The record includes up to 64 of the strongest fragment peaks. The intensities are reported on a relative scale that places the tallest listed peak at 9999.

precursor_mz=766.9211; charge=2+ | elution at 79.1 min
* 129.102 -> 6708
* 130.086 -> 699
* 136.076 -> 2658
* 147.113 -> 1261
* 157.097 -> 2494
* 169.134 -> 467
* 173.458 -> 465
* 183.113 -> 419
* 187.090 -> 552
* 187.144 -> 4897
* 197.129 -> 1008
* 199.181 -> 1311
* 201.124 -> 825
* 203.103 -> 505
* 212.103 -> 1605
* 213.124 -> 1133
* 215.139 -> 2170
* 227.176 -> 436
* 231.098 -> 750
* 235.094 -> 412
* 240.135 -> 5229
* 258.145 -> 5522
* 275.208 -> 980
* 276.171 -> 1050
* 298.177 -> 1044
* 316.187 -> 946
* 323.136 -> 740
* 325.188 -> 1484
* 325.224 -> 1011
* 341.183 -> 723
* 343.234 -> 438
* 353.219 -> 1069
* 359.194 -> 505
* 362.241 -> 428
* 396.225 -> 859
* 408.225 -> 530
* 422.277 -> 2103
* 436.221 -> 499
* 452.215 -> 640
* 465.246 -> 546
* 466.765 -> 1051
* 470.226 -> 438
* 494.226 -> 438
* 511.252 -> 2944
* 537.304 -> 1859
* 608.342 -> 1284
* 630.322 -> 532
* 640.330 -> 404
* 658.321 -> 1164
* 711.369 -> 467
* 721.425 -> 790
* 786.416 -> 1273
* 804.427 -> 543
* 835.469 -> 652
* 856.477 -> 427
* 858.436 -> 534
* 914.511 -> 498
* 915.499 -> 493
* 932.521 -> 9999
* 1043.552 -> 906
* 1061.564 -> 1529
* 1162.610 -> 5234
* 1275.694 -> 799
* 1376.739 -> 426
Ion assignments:
a_2	129.102
y_1-NH3	130.086
y_1	147.113
b_2	157.097
internal VT-H2O	183.113
internal TI-CO	187.144
internal TI-H2O	197.129
internal VT	201.124
internal TE-CO	203.103
internal PN	212.103
internal TI	215.139
internal TE	231.098
b_3-H2O	240.135
b_3	258.145
y_2	275.208
internal FK	276.171
internal TIT-H2O	298.177
internal TIT	316.187
internal PNL	325.188
b_4-H2O	353.219
internal PNLA	396.225
y_3	422.277
y_8^2+	466.765
internal PNLAD	511.252
y_4	537.304
y_5	608.342
internal PNLADF	658.321
y_6	721.425
y_7	835.469
y_8-H2O	914.511
y_8-NH3	915.499
y_8	932.521
y_9-H2O	1043.552
y_9	1061.564
y_10	1162.610
y_11	1275.694
y_12	1376.739
Candidate peptides:
1) GVTITEPNLADFKK, 0.99
Modifications: none
Monoisotopic mass: 1531.8246 Da
Error: +2.0 ppm
Intensity explained: 80%
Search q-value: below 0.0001
From protein: Sialic acid-binding periplasmic protein SiaP (siaP, D5RBC6)
Location: 286-299
Taxon: Fusobacterium nucleatum
Residues the ladder does not order: G1-V2

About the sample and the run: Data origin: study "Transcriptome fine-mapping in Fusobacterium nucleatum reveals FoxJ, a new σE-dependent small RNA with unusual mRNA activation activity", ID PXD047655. Sample source (organism): Fusobacterium nucleatum subsp. nucleatum ATCC 23726. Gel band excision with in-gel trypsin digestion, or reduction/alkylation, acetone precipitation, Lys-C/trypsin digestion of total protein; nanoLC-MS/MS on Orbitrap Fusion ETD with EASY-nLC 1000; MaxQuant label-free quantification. Conditions of this sample: strain: ATCC 23726; material: cells; genome: NZ_CP028109.1. Digest: trypsin. How were the spectra acquired? On Orbitrap Fusion, using HCD.